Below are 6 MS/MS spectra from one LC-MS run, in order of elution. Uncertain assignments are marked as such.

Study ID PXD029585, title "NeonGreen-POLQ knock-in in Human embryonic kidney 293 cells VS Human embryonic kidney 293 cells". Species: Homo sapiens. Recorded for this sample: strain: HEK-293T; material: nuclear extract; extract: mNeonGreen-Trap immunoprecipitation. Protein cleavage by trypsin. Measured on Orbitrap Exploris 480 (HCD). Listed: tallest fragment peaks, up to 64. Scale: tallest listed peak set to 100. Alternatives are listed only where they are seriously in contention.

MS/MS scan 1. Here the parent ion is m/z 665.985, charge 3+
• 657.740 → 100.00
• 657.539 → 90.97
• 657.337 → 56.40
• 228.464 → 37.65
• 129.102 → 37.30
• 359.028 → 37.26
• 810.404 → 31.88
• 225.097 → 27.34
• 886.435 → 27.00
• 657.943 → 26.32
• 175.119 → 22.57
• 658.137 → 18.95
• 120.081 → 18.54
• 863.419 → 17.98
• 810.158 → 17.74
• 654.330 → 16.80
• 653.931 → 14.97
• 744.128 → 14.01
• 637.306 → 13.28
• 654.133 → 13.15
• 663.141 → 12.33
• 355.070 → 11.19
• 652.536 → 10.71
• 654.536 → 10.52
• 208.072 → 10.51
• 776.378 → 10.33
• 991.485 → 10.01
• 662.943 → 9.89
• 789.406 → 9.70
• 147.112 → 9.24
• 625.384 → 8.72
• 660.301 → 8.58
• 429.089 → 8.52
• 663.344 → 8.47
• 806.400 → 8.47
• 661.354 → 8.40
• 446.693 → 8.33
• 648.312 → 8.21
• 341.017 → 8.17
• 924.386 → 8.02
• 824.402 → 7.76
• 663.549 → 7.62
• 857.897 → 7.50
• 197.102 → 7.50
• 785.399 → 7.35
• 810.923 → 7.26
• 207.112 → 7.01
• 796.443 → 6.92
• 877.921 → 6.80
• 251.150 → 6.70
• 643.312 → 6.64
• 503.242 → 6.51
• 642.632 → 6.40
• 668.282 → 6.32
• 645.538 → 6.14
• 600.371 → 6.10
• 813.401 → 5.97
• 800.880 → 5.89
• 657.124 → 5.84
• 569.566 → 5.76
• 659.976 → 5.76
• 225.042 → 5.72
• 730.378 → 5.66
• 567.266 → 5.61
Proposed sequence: SHGHREGMLQSDQTGLSR (highly likely, 90%)
Modifications: none
Explained intensity: 18%
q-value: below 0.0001
Neutral mass: 1994.933 Da
Fragment annotation: 225.097 is b2 | 886.435 is y16^2 | 175.119 is y1 | 863.419 is y8 | 776.378 is y7 | 991.485 is y9 | 660.301 is precursor-17^3 | 661.354 is y6 | 446.693 is b8^2 | 197.102 is a2 | 877.921 is y16-17^2 | 503.242 is b9^2 | 659.976 is precursor-18^3 | 567.266 is b10^2

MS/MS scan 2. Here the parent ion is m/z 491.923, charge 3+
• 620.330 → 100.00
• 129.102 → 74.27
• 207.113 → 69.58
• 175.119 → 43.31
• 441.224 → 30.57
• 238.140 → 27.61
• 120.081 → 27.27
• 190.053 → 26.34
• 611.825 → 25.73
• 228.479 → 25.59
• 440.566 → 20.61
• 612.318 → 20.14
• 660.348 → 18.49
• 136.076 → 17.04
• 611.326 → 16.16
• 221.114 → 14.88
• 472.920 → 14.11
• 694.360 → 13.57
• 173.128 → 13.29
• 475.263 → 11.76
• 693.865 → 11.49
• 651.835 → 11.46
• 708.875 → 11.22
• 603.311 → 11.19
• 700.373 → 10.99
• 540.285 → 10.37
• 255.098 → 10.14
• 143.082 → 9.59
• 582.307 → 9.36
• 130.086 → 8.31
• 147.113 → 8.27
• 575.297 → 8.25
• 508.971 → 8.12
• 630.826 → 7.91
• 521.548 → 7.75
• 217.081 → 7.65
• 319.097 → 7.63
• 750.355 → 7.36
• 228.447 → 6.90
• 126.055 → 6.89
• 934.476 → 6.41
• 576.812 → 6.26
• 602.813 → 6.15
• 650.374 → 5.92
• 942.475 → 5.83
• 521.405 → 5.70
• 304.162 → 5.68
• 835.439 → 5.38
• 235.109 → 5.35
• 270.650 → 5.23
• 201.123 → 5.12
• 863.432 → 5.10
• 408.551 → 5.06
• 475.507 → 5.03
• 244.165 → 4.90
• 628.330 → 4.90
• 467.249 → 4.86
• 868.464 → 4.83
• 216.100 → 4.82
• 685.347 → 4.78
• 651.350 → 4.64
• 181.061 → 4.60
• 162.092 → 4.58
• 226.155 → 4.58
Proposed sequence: SFSQRGSLAVHER (almost certain, 99%)
Modifications: none
Explained intensity: 48%
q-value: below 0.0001
Neutral mass: 1472.747 Da
Fragment annotation: 620.330 is y11^2 | 207.113 is a2 | 175.119 is y1 | 441.224 is y3 | 120.081 is imm F | 611.825 is y11-17^2 | 611.326 is y5 | 221.114 is y3^2 | 694.360 is y12^2 isotope | 173.128 is internal SL-28 | 693.865 is y12^2 | 540.285 is y4 | 750.355 is b7 | 934.476 is b9 | 576.812 is y10^2 | 304.162 is y2 | 835.439 is a8 | 235.109 is b2 | 270.650 is y4^2 | 201.123 is internal SL | 863.432 is b8 | 868.464 is y8 | 216.100 is internal SQ | 685.347 is y12-17^2

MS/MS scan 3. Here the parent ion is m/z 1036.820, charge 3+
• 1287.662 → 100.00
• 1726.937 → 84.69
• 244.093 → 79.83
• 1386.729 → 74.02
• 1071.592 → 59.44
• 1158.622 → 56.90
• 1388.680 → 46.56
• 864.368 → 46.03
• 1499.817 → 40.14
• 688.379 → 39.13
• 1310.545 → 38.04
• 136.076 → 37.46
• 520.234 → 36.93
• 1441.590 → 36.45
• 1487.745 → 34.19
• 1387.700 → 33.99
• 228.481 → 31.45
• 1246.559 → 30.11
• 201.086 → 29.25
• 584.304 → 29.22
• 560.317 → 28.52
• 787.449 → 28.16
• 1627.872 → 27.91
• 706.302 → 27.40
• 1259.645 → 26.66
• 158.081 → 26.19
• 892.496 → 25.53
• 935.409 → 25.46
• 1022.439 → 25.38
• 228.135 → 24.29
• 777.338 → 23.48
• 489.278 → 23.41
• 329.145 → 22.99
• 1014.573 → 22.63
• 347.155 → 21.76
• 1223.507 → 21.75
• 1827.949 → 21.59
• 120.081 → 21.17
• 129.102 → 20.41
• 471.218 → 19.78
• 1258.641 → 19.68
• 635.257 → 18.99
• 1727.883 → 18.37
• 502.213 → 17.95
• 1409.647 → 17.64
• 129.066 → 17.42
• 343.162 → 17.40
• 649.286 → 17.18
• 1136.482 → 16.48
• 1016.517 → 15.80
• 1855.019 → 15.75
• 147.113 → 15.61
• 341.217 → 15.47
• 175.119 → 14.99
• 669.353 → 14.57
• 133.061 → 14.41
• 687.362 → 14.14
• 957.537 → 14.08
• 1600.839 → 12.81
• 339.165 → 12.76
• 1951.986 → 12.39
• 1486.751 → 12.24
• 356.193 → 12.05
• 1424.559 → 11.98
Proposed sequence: (+42.01)-TVFRQENVDDYYDTGEELGSGQFAVVK (about even, 60%)
Neutral mass: 3107.438 Da
Fragment annotation: 136.076 is imm Y | 1246.559 is b10 | 892.496 is y9 | 120.081 is imm F | 129.102 is y1-18 | 1409.647 is b11 | 1016.517 is b8 | 147.113 is y1

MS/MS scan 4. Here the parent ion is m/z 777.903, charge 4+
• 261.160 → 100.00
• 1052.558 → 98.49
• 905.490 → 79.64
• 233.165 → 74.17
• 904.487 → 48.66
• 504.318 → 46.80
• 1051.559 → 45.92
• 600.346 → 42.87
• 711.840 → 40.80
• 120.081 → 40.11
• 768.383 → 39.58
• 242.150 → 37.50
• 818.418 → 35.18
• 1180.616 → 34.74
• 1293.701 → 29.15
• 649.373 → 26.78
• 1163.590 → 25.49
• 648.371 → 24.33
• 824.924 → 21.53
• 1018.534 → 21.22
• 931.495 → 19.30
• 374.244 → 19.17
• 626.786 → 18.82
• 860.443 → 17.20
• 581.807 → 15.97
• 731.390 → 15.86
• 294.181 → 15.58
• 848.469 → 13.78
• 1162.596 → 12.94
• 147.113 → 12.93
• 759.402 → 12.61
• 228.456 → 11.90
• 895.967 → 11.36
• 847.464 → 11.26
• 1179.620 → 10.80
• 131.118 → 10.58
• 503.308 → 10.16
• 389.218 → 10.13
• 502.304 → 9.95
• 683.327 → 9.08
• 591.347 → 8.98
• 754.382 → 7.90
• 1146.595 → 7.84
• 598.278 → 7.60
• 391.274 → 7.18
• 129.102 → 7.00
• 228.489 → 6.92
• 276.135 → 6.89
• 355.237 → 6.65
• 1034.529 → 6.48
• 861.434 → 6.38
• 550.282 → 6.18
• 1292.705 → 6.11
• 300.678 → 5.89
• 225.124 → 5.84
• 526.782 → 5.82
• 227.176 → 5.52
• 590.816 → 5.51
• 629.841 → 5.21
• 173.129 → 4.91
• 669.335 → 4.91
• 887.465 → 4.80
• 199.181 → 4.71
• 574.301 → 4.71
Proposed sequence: DSQGHGRDLSAAGIGLLAAATQSLSMPASLGR (highly likely, 90%)
Modifications: none
Explained intensity: 28%
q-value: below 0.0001
Neutral mass: 3107.583 Da
Fragment annotation: 600.346 is y6 | 711.840 is b15^2 | 768.383 is b16^2 | 242.150 is internal AGI | 818.418 is y8 | 824.924 is b17^2 | 1018.534 is y10 | 931.495 is y9 | 626.786 is b13^2 | 860.443 is b18^2 | 731.390 is y7 | 895.967 is b19^2 | 683.327 is b14^2 | 1146.595 is y11 | 598.278 is b12^2 | 355.237 is internal GLLA | 550.282 is b17^3 | 1292.705 is y27^2 | 300.678 is y6^2

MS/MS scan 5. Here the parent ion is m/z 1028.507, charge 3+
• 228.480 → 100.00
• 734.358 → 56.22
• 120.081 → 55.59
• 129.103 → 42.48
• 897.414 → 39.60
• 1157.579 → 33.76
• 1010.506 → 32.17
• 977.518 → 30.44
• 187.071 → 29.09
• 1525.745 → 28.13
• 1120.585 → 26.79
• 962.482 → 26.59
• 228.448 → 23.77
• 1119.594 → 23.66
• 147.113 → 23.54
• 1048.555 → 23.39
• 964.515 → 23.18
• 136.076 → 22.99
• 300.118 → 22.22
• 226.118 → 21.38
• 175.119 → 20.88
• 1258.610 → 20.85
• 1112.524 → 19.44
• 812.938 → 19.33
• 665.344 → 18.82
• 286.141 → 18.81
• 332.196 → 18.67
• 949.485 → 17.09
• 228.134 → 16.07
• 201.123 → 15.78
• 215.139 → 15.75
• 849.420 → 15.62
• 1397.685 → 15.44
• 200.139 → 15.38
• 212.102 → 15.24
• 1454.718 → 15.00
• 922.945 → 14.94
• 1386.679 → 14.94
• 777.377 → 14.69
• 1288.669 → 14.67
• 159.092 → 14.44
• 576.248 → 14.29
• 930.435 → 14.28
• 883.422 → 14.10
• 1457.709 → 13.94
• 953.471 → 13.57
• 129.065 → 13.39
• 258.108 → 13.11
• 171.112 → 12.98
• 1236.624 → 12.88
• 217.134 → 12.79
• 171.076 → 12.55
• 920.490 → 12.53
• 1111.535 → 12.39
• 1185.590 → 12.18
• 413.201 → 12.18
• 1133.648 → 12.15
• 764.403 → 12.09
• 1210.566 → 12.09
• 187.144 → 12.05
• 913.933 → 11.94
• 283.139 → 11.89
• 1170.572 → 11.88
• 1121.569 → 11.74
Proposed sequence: IGTFERFISGSMAGATAQTFIYPMEVMK (highly likely, 90%)
Modifications: none
Explained intensity: 35%
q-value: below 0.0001
Neutral mass: 3082.499 Da
Fragment annotation: 734.358 is y6 | 120.081 is imm F | 129.103 is y1-18 | 897.414 is y7 | 1157.579 is y9 | 1010.506 is y8 | 1525.745 is b15 | 147.113 is y1 | 964.515 is b8 | 136.076 is imm Y | 1258.610 is y10 | 849.420 is b17^2 | 1397.685 is b13 | 1454.718 is b14 | 1386.679 is y11 | 1457.709 is y12 | 171.112 is b2

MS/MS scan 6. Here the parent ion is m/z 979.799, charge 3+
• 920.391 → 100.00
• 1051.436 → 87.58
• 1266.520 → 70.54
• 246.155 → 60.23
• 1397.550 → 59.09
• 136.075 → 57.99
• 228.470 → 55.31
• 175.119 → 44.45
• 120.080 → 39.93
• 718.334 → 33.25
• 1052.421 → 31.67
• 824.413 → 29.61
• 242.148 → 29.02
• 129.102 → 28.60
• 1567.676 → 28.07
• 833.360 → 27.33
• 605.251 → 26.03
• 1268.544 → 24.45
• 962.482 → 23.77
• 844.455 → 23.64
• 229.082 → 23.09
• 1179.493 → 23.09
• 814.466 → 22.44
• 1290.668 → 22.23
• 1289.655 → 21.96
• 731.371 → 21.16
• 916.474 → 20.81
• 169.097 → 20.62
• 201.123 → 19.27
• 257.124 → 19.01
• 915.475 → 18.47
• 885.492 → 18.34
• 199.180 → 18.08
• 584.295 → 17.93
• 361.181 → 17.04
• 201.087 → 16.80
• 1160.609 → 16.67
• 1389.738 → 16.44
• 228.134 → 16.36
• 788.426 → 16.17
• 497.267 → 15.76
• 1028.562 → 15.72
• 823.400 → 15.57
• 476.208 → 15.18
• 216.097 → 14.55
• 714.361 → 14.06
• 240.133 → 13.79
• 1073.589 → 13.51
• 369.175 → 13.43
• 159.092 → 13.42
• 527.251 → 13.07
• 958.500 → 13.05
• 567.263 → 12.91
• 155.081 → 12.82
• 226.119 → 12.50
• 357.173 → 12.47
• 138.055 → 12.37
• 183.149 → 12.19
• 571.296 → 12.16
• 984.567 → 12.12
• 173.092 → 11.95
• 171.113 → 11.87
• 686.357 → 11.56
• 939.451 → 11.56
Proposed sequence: VDLQQFLNGQNLGIMSQMSDIEDDAR (almost certain, 99%)
Modifications: none
Explained intensity: 50%
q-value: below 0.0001
Neutral mass: 2936.375 Da
Fragment annotation: 920.391 is y8 | 1051.436 is y9 | 1266.520 is y11 | 246.155 is y2 | 1397.550 is y12 | 175.119 is y1 | 120.080 is imm F | 718.334 is y6 | 242.148 is internal LQ | 1567.676 is y14 | 833.360 is y7 | 605.251 is y5 | 844.455 is b7 | 1179.493 is y10 | 731.371 is b6 | 257.124 is internal QQ | 361.181 is y3 | 228.134 is internal LN | 476.208 is y4 | 216.097 is internal SQ | 958.500 is b8 | 357.173 is internal DLQ | 171.113 is internal LG